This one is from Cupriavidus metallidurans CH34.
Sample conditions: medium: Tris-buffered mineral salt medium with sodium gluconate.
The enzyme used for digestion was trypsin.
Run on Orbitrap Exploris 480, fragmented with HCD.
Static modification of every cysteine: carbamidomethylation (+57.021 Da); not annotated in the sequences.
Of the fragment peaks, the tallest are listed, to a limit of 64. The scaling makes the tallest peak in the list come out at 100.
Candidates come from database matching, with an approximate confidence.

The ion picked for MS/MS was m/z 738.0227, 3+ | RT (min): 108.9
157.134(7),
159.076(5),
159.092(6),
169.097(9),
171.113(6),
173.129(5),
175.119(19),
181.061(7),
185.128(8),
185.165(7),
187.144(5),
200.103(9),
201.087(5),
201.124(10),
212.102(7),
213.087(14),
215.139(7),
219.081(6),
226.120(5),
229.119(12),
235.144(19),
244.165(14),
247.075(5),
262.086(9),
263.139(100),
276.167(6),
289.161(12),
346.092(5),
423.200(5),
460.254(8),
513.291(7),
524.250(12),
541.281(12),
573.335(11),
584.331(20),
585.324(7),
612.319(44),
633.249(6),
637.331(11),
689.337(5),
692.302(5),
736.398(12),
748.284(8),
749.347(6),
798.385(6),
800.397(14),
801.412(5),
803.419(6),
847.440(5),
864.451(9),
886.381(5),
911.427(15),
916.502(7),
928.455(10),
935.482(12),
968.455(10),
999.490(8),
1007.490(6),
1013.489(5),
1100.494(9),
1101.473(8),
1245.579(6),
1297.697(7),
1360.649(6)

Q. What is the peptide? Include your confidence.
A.
* EAAGTQQGELDIAQYITM[Oxidation]TR 99%

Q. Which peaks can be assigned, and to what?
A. y(1) (175.12) | b(2) (201.09) | y(3)^2 (212.10) | y(2) (276.17) | y(3) (423.20) | y(4)-CH4SO (460.25) | y(4) (524.25) | y(5)-CH4SO (573.34) | y(5) (637.33) | y(6)-CH4SO (736.40) | y(6) (800.40) | y(7)-NH3 (911.43) | y(7) (928.46) | y(8) (999.49) | b(11) (1100.49)

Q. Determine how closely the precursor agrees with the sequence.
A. Error -0.7 ppm vs. calculated m/z 738.0232.

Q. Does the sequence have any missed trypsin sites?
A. Missed cleavages: none.

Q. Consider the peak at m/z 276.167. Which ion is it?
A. The m/z 276.167 peak is y(2), meaning the last 2 residues (TR), charge 1+.